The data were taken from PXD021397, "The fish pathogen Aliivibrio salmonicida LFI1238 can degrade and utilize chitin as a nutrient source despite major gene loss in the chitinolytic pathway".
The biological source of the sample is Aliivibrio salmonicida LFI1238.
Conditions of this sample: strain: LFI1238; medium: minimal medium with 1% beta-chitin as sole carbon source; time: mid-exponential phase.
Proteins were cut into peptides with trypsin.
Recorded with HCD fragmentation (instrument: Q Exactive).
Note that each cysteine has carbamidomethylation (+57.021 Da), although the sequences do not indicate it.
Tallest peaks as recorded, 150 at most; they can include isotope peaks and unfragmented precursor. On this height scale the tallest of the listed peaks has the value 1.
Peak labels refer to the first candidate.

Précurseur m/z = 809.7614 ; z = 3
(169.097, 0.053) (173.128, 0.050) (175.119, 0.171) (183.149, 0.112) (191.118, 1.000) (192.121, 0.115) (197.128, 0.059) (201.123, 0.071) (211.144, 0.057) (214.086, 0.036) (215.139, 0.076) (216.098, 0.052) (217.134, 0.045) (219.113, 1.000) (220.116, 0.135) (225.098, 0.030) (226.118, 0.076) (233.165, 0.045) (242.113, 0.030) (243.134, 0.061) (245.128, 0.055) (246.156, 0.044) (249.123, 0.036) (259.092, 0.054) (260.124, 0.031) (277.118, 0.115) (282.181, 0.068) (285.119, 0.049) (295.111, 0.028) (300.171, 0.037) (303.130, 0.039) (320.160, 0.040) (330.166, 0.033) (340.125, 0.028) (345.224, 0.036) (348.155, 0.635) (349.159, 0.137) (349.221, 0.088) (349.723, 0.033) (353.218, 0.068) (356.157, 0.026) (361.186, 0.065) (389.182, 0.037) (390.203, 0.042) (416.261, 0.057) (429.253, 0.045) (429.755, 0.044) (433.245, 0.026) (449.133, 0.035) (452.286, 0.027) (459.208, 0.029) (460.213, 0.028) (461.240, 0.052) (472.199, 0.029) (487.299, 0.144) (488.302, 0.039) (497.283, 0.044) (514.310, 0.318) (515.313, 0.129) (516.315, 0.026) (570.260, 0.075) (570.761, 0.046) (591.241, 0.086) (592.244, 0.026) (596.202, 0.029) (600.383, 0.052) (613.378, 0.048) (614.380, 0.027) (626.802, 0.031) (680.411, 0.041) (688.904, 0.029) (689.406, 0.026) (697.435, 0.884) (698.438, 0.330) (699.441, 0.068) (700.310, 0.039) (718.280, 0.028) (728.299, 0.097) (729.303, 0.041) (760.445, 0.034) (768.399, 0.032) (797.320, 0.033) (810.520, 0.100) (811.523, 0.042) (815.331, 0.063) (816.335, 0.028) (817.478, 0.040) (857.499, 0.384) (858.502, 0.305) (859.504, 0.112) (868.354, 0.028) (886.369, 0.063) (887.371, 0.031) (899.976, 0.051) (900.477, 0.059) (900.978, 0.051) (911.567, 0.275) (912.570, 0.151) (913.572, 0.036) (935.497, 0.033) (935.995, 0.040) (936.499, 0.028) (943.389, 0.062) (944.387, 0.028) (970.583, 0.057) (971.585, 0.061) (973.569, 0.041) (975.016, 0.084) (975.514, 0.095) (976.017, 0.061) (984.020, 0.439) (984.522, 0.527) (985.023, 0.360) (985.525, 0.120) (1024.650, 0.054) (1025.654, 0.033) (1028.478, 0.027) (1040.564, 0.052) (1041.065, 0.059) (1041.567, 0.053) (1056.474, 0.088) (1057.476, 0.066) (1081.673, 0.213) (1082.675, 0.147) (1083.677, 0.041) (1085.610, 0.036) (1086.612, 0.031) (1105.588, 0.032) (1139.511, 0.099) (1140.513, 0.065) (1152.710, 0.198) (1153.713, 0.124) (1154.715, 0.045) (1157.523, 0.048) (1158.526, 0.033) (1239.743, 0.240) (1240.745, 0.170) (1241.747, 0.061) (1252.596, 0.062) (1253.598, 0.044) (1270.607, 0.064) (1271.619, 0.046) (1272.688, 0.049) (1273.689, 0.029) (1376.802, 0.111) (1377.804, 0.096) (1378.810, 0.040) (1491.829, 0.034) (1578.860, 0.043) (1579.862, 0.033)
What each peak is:
* 175.119 = y1+
* 246.156 = y2+
* 345.224 = y3+
* 416.261 = y4+
* 487.299 = y5+
* 600.383 = y6+
* 697.435 = y7+
* 349.221 = y7++
* 911.567 = y9+
* 1024.650 = y10+
* 1081.673 = y11+
* 1152.710 = y12+
* 1239.743 = y13+
* 1376.802 = y14+
* 688.904 = y14++
* 1491.829 = y15+
* 1578.860 = y16+
* 899.976 = y18++
* 935.497 = y19++
* 984.020 = y20++
* 1040.564 = y21++
* 219.113 = b2+
* 348.155 = b3+
* 461.240 = b4+
* 680.411 = y7-NH3+
* 975.016 = y20-H2O++
* 191.118 = a2+
* 320.160 = a3+
* 433.245 = a4+
* 169.097 = int(PA)
* 183.149 = int(LP-CO)
* 197.128 = int(IT-H2O)
* 211.144 = int(LP)
* 215.139 = int(IT)
* 216.098 = int(SAG)
* 225.098 = int(HS)
* 226.118 = int(PAG)
* 243.134 = int(EL)
* 249.123 = int(FE-CO)
* 277.118 = int(FE)
* 282.181 = int(LPA)
* 340.125 = int(SDH)
* 353.218 = int(PIAA)
* 389.182 = int(PAGY)
* 390.203 = int(FEL)
* 452.286 = int(PIAAV)
* 591.241 = int(PAGYSD)
* 192.121 = a2+ isotope
* 220.116 = b2+ isotope
* 349.159 = b3+ isotope
* 349.723 = y7++ isotope
* 488.302 = y5+ isotope
* 592.244 = int(PAGYSD) isotope
* 689.406 = y14++ isotope
* 698.438 = y7+ isotope
* 699.441 = y7+ 2nd isotope
* 900.477 = y18++ isotope
* 900.978 = y18++ 2nd isotope
* 912.570 = y9+ isotope
* 913.572 = y9+ 2nd isotope
* 935.995 = y19++ isotope
* 936.499 = y19++ 2nd isotope
* 975.514 = y20-H2O++ isotope
* 976.017 = y20-H2O++ 2nd isotope
* 984.522 = y20++ isotope
* 985.023 = y20++ 2nd isotope
* 985.525 = y20++ 3rd isotope
* 1025.654 = y10+ isotope
* 1041.065 = y21++ isotope
* 1041.567 = y21++ 2nd isotope
* 1082.675 = y11+ isotope
* 1083.677 = y11+ 2nd isotope
* 1153.713 = y12+ isotope
* 1154.715 = y12+ 2nd isotope
* 1240.745 = y13+ isotope
* 1241.747 = y13+ 2nd isotope
* 1377.804 = y14+ isotope
* 1378.810 = y14+ 2nd isotope
* 1579.862 = y16+ isotope
Call: AFELPAGYSDHSAGITIPIAAVAR
P(correct): 0.99
Modified residues: none
Molecular formula: C110H171N29O33
Monoisotopic mass: 2426.2594 Da
Precursor mass error: +1.2 ppm
Explained intensity: 71%
Bond coverage: 20 of 23
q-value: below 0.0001
Protein: N-acetylneuraminic acid synthase (VSAL_I0169, B6EPC6)
Position in protein: 218-241
Taxon: Aliivibrio salmonicida